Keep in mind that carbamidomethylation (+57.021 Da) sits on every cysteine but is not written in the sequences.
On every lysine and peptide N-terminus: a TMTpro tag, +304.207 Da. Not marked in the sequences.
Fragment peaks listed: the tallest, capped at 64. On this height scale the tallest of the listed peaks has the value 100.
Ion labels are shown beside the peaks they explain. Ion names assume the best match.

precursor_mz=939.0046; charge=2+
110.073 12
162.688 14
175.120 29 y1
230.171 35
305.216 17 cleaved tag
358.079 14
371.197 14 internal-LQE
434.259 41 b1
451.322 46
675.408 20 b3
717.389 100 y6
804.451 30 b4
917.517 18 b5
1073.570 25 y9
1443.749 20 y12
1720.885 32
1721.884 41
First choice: ELQELQDSLNVER [99%]
Calculated mass: 1875.9863 Da | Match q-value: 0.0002 | Source protein: Nucleoprotein TPR (Tpr, F6ZDS4) | Residues: 1308-1320

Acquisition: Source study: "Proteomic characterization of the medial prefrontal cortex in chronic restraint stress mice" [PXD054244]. The sample under study is from Mus musculus. Sample details: material: medial prefrontal cortex. The peptides result from digestion with trypsin. The measurements were made on Orbitrap Fusion Lumos.